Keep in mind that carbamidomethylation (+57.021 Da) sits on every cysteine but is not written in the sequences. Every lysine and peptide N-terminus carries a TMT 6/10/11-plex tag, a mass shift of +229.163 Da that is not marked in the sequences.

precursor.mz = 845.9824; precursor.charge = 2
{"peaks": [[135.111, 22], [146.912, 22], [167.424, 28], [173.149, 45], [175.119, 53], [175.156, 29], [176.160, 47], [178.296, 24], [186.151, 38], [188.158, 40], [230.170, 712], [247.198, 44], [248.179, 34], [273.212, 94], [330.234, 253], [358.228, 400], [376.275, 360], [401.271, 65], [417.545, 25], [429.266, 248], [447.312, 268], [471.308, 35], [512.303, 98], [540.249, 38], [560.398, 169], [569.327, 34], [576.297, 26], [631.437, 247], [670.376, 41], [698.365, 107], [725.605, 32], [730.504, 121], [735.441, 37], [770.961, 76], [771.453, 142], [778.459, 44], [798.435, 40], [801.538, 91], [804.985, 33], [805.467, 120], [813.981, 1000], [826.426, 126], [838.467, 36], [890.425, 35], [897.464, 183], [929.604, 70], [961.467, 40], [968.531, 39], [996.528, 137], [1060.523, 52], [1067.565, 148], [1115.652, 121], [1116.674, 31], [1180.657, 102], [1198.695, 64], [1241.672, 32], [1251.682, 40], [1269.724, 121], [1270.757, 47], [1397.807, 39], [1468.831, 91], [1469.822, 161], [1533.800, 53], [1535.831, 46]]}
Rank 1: QAM[+15.9949]GEQAVALAK
ID confidence: 99%
Modified residues: oxidation on M3; Molecular formula: C67[13C]8H129N17[15N]2O22S; Intensity explained: 74%; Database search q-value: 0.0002; Species: Mus musculus; Order not fixed by the main ion series: G4-E5
Ions assigned: {"230.170": "tag ion", "330.234": "a1", "358.228": "b1", "376.275": "y1", "401.271": "y6++", "429.266": "b2", "447.312": "y2", "512.303": "b3-CH4SO", "560.398": "y3", "569.327": "b4-CH4SO", "576.297": "b3", "631.437": "y4", "698.365": "b5-CH4SO", "730.504": "y5", "801.538": "y6", "813.981": "p-CH4SO++", "826.426": "b6-CH4SO", "890.425": "b6", "897.464": "b7-CH4SO", "929.604": "y7", "961.467": "b7", "996.528": "b8-CH4SO", "1060.523": "b8", "1067.565": "b9-CH4SO", "1115.652": "y9", "1180.657": "b10-CH4SO", "1198.695": "y10-CH4SO", "1251.682": "b11-CH4SO"}

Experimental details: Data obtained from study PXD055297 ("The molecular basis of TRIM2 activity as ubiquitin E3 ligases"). Species listed for the study: Homo sapiens and Mus musculus. Protein digestion was performed with trypsin. Acquired with HCD fragmentation.